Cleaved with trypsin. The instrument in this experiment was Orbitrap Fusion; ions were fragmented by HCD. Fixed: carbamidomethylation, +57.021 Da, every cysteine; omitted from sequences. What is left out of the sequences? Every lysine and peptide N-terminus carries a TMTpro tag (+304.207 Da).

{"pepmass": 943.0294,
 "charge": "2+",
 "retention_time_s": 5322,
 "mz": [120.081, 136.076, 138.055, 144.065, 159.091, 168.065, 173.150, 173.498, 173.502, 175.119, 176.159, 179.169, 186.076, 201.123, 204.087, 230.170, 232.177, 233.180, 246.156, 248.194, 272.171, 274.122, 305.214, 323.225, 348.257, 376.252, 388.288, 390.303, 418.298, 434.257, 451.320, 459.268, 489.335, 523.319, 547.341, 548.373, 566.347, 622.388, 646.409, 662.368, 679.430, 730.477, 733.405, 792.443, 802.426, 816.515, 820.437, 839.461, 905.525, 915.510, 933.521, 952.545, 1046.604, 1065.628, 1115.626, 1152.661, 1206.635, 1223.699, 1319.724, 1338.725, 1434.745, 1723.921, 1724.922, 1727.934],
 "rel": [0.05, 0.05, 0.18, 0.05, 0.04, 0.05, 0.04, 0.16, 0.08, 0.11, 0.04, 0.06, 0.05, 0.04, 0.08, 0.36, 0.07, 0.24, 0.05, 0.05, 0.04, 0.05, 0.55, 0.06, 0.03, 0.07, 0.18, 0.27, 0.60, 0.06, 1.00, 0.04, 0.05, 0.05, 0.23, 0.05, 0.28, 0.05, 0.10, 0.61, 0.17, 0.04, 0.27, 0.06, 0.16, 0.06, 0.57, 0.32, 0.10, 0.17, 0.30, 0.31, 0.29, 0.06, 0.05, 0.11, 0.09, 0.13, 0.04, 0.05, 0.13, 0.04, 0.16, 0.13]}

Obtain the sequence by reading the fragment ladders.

The precursor has m/z 943.0294 and charge 2+, which gives a neutral mass of 1884.044 Da.

The y series is read from the C-terminus and starts from water plus a proton (19.018):
y1 451.320: +432.302 = K(+304.21)
y2 566.347: +115.027 = D
y3 679.430: +113.083 = L/I
y4 839.461: +160.031 = C(+57.02)
y5 952.545: +113.084 = L/I
y6 1065.628: +113.083 = L/I
y7 1152.661: +87.033 = S
y8 1223.699: +71.038 = A
y9 1338.725: +115.026 = D
Gap from the last y ion to MH+: 546.33 = possibly E + L/I, or N + Q, after taking off the terminal +304.21

In the b series, reading runs from the N-terminus and begins at a proton (1.007):
b1 418.298: +417.291 = L/I with the terminal +304.21
b2 547.341: +129.043 = E
b3 662.368: +115.027 = D
b4 733.405: +71.037 = A
b5 820.437: +87.032 = S
b6 933.521: +113.084 = L/I
b7 1046.604: +113.083 = L/I
b8 1206.635: +160.031 = C(+57.02)
b9 1319.724: +113.089 = L/I
b10 1434.745: +115.021 = D
From the last b ion to the whole peptide (MH+, less water): 432.30 = K(+304.21)

We match the spectrum to LEDASILCLDK, calculated mass 1884.052 Da. These steps cannot tell L from I.

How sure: near certain, 99%
Peaks accounted for:
m/z 201.123: internal SI
m/z 274.122: internal LC
m/z 305.214: whole tag
m/z 390.303: a1
m/z 418.298: b1
m/z 451.320: y1
m/z 547.341: b2
m/z 566.347: y2
m/z 662.368: b3
m/z 679.430: y3
m/z 733.405: b4
m/z 792.443: a5
m/z 802.426: b5-H2O
m/z 820.437: b5
m/z 839.461: y4
m/z 905.525: a6
m/z 915.510: b6-H2O
m/z 933.521: b6
m/z 952.545: y5
m/z 1046.604: b7
m/z 1065.628: y6
m/z 1152.661: y7
m/z 1206.635: b8
m/z 1223.699: y8
m/z 1319.724: b9
m/z 1338.725: y9
m/z 1434.745: b10